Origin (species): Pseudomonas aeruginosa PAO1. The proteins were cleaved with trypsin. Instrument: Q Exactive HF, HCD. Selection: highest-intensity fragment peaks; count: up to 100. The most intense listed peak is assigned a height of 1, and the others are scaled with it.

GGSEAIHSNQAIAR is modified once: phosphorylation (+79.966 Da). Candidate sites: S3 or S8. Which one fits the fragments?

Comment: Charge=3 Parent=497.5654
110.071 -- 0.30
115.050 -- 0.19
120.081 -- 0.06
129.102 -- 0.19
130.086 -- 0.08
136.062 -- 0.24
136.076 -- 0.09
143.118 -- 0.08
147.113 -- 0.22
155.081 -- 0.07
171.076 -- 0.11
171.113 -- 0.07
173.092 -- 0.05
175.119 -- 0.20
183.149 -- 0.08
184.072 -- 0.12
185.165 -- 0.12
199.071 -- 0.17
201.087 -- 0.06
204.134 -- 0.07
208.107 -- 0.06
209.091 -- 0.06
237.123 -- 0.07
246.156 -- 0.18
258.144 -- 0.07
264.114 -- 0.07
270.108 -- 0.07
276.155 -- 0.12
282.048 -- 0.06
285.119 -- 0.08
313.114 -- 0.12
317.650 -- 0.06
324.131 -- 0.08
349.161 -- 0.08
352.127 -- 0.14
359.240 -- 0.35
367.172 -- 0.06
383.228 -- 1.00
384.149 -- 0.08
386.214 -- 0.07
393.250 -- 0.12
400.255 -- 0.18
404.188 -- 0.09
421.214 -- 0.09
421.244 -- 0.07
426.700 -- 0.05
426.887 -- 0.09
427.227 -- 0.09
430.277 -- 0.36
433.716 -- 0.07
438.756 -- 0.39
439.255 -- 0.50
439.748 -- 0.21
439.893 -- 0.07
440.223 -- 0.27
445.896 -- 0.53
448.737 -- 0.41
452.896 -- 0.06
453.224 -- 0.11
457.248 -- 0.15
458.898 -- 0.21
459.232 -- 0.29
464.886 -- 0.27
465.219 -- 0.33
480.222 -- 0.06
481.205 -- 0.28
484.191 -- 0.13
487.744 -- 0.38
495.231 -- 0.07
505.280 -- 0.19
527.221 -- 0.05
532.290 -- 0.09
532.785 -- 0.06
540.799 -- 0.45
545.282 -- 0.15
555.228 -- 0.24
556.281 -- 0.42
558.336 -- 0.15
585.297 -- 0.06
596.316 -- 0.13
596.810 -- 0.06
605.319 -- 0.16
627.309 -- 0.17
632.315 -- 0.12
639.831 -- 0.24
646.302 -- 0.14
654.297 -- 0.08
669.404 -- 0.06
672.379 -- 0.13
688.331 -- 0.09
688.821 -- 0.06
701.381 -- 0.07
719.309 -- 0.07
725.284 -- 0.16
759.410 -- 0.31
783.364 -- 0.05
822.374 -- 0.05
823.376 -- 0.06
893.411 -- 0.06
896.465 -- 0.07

The modification is placed on S3, which gives GGS(ph)EAIHSNQAIAR. What is seen for y8^2+ at 448.737, y10^2+ at 540.799 and y7 at 759.410 fits S3 and does not fit S8.

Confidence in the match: very strong, 99%
Annotation: 110.071 = immonium H | 115.050 = b2 | 175.119 = y1 | 184.072 = b3-H3PO4 | 246.156 = y2 | 282.048 = b3 | 313.114 = b4-H3PO4 | 317.650 = b7-H3PO4^2+ | 359.240 = y3 | 384.149 = b5-H3PO4 | 427.227 = int NQAI | 430.277 = y4 | 440.223 = y8-NH3^2+ | 448.737 = y8^2+ | 505.280 = y9^2+ | 532.290 = y10-NH3^2+ | 540.799 = y10^2+ | 558.336 = y5 | 596.316 = y11-H2O^2+ | 596.810 = y11-NH3^2+ | 605.319 = y11^2+ | 639.831 = y12-H3PO4^2+ | 672.379 = y6 | 688.821 = y12^2+ | 759.410 = y7 | 896.465 = y8